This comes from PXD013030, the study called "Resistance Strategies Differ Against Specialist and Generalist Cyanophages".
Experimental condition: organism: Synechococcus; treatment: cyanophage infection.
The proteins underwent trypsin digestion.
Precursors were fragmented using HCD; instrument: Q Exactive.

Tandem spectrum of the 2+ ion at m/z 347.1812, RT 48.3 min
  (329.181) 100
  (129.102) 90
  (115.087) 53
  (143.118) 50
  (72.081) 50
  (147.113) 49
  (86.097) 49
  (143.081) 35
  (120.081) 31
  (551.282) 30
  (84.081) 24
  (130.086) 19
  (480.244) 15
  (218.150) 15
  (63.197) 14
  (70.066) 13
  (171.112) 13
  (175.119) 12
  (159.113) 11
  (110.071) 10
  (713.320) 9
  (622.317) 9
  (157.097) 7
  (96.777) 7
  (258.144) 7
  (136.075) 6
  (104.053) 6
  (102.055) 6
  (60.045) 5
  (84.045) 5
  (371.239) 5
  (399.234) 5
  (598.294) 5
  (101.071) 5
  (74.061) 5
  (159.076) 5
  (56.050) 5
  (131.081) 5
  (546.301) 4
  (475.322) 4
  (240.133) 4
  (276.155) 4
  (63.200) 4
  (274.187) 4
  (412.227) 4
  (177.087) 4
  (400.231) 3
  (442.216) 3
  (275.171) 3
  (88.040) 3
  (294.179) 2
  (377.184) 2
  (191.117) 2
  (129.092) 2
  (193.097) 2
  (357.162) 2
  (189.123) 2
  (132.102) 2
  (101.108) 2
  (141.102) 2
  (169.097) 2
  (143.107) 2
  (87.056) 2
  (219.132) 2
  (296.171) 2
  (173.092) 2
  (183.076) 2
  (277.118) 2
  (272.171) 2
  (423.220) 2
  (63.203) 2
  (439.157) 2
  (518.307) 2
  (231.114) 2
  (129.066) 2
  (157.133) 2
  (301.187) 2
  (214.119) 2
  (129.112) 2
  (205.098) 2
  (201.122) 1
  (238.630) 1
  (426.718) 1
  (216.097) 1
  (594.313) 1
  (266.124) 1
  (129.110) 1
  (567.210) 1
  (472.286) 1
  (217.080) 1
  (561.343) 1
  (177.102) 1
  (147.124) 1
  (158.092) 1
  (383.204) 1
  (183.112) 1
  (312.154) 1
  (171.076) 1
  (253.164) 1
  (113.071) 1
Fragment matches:
y1 +K	147.11
y2 +E	276.16
y3 +F	423.22
y4 +G	480.24
y5 +A	551.28
y6 +A	622.32
b2 +AA	143.08
b3 +A	214.12
y1-H2O	129.10
y1-NH3	130.09
y2-H2O	258.14
a2	115.09
immonium E-H2O	84.05
immonium K-NH3	84.08
immonium K	101.11
immonium E	102.06
immonium F	120.08
Proposed peptide: AAAGFEK
Reliability: 99%
Alternatives: n/a
Modified residues: none
Elemental formula: C31H48N8O10
Theoretical neutral mass: 692.3493 Da
Error: -2.1 ppm
Cleavages seen: 6 of 6
Measured neutral mass: 692.348 Da
Peptide ends: one end was not made by the enzyme
Order taken from the database: none